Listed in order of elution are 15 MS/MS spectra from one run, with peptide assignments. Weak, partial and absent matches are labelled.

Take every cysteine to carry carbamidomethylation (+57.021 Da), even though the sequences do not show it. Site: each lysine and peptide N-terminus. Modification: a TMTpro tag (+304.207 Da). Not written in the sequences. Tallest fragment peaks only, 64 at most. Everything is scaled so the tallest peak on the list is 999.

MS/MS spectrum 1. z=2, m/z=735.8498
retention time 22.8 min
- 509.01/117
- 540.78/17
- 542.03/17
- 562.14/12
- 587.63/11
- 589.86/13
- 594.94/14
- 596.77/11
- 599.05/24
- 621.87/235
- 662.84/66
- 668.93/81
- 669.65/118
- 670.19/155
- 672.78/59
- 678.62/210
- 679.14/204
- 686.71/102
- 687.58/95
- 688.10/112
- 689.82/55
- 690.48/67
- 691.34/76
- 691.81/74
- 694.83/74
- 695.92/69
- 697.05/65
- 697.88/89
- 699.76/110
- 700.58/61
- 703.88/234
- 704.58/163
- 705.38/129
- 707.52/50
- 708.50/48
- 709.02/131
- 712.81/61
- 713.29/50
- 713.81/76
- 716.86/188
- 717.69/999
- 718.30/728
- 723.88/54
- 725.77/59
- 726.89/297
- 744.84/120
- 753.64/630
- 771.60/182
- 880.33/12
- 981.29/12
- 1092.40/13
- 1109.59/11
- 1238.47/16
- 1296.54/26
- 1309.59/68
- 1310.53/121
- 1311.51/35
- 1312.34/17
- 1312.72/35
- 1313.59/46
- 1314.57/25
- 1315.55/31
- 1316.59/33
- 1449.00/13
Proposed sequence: GQTTCSGGNER
Confidence: 0.90
Calculated mass: 1469.6853 Da
Precursor error: -0.2 ppm
Organism: Streptomyces formicae
Fragment matches: 1296.54 b10, 726.89 precursor-H2O++

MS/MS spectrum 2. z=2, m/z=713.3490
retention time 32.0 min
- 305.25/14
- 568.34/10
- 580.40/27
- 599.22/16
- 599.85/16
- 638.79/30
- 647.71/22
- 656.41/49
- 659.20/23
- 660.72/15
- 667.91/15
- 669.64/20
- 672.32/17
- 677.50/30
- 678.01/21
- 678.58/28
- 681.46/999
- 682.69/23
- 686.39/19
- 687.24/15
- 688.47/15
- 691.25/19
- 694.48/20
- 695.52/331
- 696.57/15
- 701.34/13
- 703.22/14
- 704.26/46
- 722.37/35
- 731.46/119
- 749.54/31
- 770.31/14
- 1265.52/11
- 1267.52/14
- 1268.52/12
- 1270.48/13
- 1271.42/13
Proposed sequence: M(+15.99)CGTPAAGNAR
Confidence: 0.60
Could also be: something else (0.40)
Fragment matches: 656.41 y7, 704.26 precursor-H2O++

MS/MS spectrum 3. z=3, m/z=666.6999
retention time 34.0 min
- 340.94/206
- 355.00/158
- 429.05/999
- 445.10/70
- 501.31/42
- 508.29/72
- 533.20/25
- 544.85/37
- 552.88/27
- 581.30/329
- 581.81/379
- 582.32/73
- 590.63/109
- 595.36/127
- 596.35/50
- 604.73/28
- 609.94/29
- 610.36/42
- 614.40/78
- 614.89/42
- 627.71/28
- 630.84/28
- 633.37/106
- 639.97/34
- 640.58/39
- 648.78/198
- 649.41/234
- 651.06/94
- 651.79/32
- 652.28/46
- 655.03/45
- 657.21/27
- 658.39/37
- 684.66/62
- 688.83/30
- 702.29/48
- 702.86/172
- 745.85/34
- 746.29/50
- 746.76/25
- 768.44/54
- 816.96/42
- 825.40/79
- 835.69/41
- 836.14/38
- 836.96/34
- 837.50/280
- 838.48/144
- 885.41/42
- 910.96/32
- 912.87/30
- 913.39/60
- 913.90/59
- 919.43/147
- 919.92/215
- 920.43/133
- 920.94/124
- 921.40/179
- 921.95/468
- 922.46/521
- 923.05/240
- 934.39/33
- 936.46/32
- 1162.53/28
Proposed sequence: NRPVTSSDGGQSGK
Confidence: 0.90
Calculated mass: 1997.0787 Da
Precursor error: -0.4 ppm
Organism: Streptomyces formicae
Fragment matches: 508.29 y2, 595.36 y3, 837.50 y6, 614.40 y10++, 581.81 b8++, 609.94 b9++, 702.86 b11++, 745.85 b12++, 596.35 y3 M+1, 838.48 y6 M+1

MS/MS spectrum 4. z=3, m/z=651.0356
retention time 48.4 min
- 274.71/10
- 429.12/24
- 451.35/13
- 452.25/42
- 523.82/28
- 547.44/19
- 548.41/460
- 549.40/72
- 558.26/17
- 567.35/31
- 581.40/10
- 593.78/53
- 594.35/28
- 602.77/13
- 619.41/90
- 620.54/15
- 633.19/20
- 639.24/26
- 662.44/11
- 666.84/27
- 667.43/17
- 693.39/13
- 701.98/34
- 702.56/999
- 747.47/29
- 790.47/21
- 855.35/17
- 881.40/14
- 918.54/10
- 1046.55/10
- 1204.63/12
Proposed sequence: M(+15.99)PLQQQSAQAPK
Confidence: 0.99
Calculated mass: 1950.0854 Da
Precursor error: -0.2 ppm
Organism: Streptomyces formicae
Fragment matches: 451.35 y1, 548.41 y2, 619.41 y3, 747.47 y4, 701.98 y10++, 452.25 b1, 662.44 b3, 790.47 b4, 918.54 b5, 1046.55 b6, 523.82 b6++, 567.35 b7++, 1204.63 b8, 666.84 b9++, 702.56 b10++, 593.78 b8-H2O++, 620.54 y3 M+1

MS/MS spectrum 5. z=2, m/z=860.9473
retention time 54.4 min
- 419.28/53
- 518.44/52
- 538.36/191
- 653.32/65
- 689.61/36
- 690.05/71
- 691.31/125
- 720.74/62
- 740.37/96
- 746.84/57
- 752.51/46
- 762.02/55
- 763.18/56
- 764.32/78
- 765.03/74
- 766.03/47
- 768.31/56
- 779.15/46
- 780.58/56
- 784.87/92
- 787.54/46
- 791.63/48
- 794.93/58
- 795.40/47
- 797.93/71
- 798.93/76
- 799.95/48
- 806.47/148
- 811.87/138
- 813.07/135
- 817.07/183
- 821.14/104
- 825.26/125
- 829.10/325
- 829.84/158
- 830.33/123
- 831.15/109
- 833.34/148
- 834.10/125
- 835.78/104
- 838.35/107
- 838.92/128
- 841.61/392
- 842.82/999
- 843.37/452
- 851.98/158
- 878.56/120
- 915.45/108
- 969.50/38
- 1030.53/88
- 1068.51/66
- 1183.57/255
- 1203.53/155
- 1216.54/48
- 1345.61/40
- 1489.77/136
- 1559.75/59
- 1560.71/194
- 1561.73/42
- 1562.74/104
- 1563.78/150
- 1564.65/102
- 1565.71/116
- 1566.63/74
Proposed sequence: AEADDYVDSK
Confidence: 0.90
Calculated mass: 1719.8812 Da
Precursor error: -0.7 ppm
Fragment matches: 538.36 y2, 653.32 y3, 752.51 y4, 915.45 y5, 1030.53 y6, 1216.54 y8, 1345.61 y9, 691.31 b4, 806.47 b5, 969.50 b6, 1068.51 b7, 1183.57 b8, 851.98 precursor-H2O++

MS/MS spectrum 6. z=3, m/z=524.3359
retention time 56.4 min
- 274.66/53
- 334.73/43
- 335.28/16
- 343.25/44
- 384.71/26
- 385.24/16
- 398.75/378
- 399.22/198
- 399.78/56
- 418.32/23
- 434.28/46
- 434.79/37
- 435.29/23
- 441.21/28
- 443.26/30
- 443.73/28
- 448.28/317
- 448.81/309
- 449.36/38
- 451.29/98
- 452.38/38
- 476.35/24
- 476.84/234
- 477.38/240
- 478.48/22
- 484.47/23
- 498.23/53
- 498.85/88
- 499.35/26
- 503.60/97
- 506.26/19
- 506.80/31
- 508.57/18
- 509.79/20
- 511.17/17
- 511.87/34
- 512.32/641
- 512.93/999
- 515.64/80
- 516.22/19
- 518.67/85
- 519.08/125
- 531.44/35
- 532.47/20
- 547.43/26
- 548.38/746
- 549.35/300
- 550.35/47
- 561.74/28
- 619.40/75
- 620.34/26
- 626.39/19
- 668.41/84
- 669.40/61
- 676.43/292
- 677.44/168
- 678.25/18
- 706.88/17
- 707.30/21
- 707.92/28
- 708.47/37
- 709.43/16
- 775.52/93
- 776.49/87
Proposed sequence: LIHQVGAPK
Confidence: 0.99
Calculated mass: 1569.9852 Da
Precursor error: +0.4 ppm
Organism: Streptomyces formicae
Fragment matches: 451.29 y1, 548.38 y2, 619.40 y3, 676.43 y4, 775.52 y5, 418.32 b1, 668.41 b3, 398.75 b4++, 448.28 b5++, 476.84 b6++, 512.32 b7++, 434.28 y1-NH3, 518.67 precursor-H2O+++, 549.35 y2 M+1, 620.34 y3 M+1, 677.44 y4 M+1

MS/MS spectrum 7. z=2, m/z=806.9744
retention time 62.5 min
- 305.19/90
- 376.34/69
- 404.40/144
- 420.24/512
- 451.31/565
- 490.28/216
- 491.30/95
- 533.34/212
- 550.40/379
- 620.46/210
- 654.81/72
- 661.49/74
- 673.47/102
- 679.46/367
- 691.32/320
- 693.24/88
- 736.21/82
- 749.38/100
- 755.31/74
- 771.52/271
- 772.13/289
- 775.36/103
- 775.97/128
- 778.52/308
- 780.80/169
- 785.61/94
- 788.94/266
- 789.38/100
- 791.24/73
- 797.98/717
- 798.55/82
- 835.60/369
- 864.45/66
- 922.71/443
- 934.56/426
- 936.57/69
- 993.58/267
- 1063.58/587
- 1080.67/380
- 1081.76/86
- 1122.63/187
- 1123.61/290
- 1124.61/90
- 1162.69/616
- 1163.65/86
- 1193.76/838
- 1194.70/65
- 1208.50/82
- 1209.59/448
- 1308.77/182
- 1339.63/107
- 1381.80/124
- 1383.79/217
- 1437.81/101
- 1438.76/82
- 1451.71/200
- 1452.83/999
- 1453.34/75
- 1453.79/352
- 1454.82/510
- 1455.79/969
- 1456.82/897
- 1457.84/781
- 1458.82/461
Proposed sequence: DLSASGVEVK
Confidence: 0.99
Calculated mass: 1611.9329 Da
Precursor error: +0.8 ppm
Organism: Streptomyces formicae
Fragment matches: 451.31 y1, 550.40 y2, 679.46 y3, 778.52 y4, 835.60 y5, 922.71 y6, 993.58 y7, 1080.67 y8, 1193.76 y9, 420.24 b1, 533.34 b2, 620.46 b3, 691.32 b4, 934.56 b7, 1063.58 b8, 1162.69 b9, 661.49 y3-H2O, 673.47 b4-H2O, 797.98 precursor-H2O++, 1081.76 y8 M+1, 1163.65 b9 M+1, 1194.70 y9 M+1

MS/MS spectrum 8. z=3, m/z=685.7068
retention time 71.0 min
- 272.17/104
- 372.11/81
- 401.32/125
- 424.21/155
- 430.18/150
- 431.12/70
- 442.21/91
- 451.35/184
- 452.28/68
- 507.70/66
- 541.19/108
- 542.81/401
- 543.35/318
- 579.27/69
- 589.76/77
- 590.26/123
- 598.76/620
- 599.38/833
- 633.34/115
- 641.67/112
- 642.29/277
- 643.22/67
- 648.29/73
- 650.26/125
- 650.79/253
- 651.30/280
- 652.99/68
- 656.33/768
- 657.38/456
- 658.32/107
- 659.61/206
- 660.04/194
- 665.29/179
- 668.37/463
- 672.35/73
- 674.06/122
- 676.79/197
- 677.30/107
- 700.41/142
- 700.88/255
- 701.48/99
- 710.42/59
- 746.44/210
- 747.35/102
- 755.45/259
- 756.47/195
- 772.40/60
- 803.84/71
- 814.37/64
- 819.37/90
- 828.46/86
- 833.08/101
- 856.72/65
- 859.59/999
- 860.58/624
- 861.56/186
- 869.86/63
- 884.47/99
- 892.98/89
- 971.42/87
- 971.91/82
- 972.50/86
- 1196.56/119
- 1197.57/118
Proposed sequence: AIADALPGASEVPSAEPR
Confidence: 0.90
Calculated mass: 2054.0969 Da
Precursor error: +0.8 ppm
Organism: Streptomyces formicae
Fragment matches: 272.17 y2, 401.32 y3, 656.33 y6, 755.45 y7, 884.47 y8, 971.42 y9, 1196.56 y12, 598.76 y12++, 746.44 b5, 859.59 b6, 542.81 b9++, 651.30 b11++, 700.88 b12++, 589.76 y12-H2O++, 747.35 b5 M+1, 860.58 b6 M+1

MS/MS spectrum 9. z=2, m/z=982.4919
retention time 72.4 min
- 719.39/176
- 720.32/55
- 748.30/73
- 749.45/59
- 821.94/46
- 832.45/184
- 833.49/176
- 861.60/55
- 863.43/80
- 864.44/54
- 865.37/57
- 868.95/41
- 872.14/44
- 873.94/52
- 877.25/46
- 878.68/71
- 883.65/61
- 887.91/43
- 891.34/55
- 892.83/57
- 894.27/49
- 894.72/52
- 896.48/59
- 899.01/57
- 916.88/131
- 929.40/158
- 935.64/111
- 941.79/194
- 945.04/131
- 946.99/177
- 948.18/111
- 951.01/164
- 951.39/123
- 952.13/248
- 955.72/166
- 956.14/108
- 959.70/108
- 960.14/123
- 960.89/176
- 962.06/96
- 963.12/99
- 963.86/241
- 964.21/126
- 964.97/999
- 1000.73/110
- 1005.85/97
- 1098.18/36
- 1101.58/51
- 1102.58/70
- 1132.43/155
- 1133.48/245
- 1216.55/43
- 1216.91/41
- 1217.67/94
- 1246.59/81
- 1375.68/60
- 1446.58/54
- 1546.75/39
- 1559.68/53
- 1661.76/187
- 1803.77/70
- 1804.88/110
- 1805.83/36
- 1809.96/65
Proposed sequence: TLAELPGDDLTDDER
Confidence: 0.90
Calculated mass: 1962.9707 Da
Precursor error: -0.7 ppm
Organism: Streptomyces formicae
Fragment matches: 748.30 y6, 863.43 y7, 1132.43 y10, 719.39 b4, 832.45 b5, 929.40 b6, 1101.58 b8, 1216.55 b9, 720.32 b4 M+1, 864.44 y7 M+1

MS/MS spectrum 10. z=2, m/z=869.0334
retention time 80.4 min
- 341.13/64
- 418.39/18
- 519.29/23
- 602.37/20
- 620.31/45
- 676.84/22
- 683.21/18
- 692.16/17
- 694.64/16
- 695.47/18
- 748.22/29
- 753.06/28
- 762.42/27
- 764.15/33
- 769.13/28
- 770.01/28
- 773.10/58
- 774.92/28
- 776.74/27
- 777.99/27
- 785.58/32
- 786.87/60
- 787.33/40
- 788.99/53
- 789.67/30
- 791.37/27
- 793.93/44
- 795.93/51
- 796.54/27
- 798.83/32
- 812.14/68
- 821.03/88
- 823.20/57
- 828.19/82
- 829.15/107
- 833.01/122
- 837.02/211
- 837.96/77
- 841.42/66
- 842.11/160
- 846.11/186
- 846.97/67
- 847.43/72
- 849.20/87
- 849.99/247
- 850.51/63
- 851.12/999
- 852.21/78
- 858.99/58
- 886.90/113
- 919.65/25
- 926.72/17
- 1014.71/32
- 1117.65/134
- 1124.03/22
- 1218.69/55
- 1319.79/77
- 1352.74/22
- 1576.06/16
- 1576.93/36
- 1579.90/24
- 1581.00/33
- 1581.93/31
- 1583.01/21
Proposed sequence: LTTPTPVPLGAPIR
Confidence: 0.90
Calculated mass: 1736.0521 Da
Precursor error: +0.1 ppm
Organism: Streptomyces formicae
Fragment matches: 919.65 y9, 1117.65 y11, 1218.69 y12, 1319.79 y13, 418.39 b1, 519.29 b2, 620.31 b3, 1014.71 b7, 1352.74 b11, 602.37 b3-H2O

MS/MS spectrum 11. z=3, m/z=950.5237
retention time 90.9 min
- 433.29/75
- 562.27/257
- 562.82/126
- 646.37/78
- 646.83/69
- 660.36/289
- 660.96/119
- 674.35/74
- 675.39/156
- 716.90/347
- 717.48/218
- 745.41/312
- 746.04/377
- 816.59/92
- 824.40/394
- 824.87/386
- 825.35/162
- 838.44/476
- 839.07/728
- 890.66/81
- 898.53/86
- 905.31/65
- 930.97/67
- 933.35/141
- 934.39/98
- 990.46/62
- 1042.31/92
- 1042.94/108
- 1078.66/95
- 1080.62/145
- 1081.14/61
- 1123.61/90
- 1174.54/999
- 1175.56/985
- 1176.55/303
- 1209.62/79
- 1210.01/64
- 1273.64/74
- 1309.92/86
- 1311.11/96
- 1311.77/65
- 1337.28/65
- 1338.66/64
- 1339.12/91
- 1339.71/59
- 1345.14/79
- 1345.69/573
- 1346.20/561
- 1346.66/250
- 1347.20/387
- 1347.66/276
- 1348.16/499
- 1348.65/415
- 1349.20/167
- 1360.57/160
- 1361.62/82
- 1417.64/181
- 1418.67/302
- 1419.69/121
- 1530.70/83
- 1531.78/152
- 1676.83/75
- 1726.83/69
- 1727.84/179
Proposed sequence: QEEKPVLGWPSGPGFWAVTR
Confidence: 0.99
Calculated mass: 2848.5521 Da
Precursor error: -1.0 ppm
Organism: Streptomyces formicae
Fragment matches: 933.35 y8, 990.46 y9, 1174.54 y11, 1360.57 y12, 1417.64 y13, 1530.70 y14, 1726.83 y16, 1209.62 y19++, 433.29 b1, 562.27 b2, 1123.61 b4, 562.82 b4++, 660.36 b6++, 716.90 b7++, 745.41 b8++, 838.44 b9++, 930.97 b11++, 1338.66 b19++, 674.35 b3-NH3, 934.39 y8 M+1, 1361.62 y12 M+1

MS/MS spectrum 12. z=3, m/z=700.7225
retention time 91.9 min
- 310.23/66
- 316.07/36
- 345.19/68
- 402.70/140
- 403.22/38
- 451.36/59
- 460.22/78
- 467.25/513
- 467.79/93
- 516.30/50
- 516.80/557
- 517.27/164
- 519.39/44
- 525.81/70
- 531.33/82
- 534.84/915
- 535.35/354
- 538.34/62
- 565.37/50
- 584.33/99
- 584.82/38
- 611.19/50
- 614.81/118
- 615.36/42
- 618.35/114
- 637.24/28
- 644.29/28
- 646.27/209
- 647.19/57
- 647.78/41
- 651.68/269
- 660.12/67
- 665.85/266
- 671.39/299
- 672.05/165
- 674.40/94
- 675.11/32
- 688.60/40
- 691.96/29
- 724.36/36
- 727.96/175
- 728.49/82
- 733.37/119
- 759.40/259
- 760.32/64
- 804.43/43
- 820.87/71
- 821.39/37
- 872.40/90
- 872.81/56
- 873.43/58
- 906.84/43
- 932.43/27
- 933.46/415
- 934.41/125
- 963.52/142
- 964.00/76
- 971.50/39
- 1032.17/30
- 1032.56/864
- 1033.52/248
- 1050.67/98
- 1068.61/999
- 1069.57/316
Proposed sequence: DVVDAEVPVLIDADGLR
Confidence: 0.99
Calculated mass: 2099.1435 Da
Precursor error: +1.0 ppm
Organism: Streptomyces formicae
Fragment matches: 345.19 y3, 460.22 y4, 531.33 y5, 646.27 y6, 759.40 y7, 872.40 y8, 971.50 y9, 1068.61 y10, 534.84 y10++, 584.33 y11++, 519.39 b2, 618.35 b3, 733.37 b4, 804.43 b5, 402.70 b5++, 933.46 b6, 467.25 b6++, 1032.56 b7, 516.80 b7++, 565.37 b8++, 614.81 b9++, 671.39 b10++, 727.96 b11++, 963.52 b16++, 647.19 y6 M+1, 760.32 y7 M+1, 934.41 b6 M+1, 1033.52 b7 M+1, 1069.57 y10 M+1

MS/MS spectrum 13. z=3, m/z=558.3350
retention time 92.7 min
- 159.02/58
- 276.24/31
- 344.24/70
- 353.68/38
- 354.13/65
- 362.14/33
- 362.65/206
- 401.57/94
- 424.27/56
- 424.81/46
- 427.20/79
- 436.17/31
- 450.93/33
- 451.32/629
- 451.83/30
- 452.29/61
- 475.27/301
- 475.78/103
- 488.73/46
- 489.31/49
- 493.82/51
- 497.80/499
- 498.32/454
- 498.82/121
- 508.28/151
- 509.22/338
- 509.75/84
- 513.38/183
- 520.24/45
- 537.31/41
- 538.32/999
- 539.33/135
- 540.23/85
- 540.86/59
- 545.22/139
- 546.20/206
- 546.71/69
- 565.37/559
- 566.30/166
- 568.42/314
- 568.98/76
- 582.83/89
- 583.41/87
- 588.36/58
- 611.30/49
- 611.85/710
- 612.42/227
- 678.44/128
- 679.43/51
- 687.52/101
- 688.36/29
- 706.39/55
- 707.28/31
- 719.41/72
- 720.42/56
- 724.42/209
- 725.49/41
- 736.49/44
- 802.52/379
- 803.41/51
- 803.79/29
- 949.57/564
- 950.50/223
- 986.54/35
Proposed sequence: VIAVDFWSK
Confidence: 0.99
Calculated mass: 1671.9845 Da
Precursor error: -0.8 ppm
Fragment matches: 451.32 y1, 538.32 y2, 724.42 y3, 362.65 y3++, 436.17 y4++, 986.54 y5, 493.82 y5++, 588.36 b3, 687.52 b4, 344.24 b4++, 802.52 b5, 401.57 b5++, 949.57 b6, 475.27 b6++, 568.42 b7++, 611.85 b8++, 706.39 y3-H2O, 489.31 a2, 159.02 W immonium, 539.33 y2 M+1, 688.36 b4 M+1, 707.28 y3-H2O M+1, 725.49 y3 M+1, 803.41 b5 M+1, 950.50 b6 M+1

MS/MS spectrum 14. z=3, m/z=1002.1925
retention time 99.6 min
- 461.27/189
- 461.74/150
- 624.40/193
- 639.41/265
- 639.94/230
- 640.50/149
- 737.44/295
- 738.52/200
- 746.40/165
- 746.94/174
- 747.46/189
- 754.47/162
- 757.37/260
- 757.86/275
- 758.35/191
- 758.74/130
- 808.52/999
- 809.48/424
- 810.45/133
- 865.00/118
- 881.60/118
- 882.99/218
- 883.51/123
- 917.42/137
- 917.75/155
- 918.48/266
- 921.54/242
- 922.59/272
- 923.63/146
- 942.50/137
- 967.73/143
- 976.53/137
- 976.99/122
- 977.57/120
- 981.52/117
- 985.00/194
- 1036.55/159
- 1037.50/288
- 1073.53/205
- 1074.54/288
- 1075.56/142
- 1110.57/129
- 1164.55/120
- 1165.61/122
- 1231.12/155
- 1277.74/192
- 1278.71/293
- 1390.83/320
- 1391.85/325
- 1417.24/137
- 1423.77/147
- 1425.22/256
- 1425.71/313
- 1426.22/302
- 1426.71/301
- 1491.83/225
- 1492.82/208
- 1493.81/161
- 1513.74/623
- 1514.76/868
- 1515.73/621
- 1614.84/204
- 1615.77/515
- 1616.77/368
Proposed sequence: DGFLAIDQLITPDEVGVYHAELER
Confidence: 0.99
Calculated mass: 3003.5514 Da
Precursor error: +1.4 ppm
Organism: Streptomyces formicae
Fragment matches: 754.47 y6, 917.42 y7, 1073.53 y9, 1513.74 y13, 757.86 y13++, 1614.84 y14, 985.00 y17++, 624.40 b3, 737.44 b4, 921.54 b6, 1036.55 b7, 1164.55 b8, 1277.74 b9, 1390.83 b10, 1491.83 b11, 1391.85 b10 M+1, 1492.82 b11 M+1

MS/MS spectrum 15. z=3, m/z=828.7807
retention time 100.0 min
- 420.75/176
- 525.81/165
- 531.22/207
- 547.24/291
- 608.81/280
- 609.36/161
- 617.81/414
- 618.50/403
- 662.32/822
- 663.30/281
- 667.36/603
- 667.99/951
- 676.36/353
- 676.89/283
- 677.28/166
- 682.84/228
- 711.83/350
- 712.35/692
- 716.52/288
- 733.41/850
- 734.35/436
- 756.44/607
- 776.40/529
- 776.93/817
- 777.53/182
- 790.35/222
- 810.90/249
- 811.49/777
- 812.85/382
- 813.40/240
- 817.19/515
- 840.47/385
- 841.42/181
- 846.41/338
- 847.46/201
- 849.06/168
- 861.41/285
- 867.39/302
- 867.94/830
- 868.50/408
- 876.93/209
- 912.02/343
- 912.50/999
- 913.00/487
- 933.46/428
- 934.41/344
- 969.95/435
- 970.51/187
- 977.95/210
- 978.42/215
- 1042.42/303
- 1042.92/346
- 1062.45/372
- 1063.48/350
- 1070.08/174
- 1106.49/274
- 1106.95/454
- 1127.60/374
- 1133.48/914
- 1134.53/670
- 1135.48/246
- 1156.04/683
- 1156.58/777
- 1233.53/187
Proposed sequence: EHVGLPLTTVAESLADSLDGR
Confidence: 0.99
Calculated mass: 2483.3192 Da
Precursor error: +0.4 ppm
Organism: Streptomyces formicae
Fragment matches: 547.24 y5, 662.32 y6, 733.41 y7, 846.41 y8, 933.46 y9, 1062.45 y10, 1133.48 y11, 667.36 y13++, 840.47 b5, 420.75 b5++, 525.81 b7++, 676.36 b10++, 712.35 b11++, 776.93 b12++, 876.93 b14++, 912.50 b15++, 969.95 b16++, 1070.08 b18++, 1156.04 b20++, 810.90 b13-H2O++, 663.30 y6 M+1, 734.35 y7 M+1, 841.42 b5 M+1, 847.46 y8 M+1, 1134.53 y11 M+1

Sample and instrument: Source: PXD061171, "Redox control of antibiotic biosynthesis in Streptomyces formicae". This one is from Streptomyces formicae. Peptides were produced with trypsin as the protease. Which instrument and fragmentation? Orbitrap Eclipse and CID. Expect fragment mass errors of up to 0.5 m/z.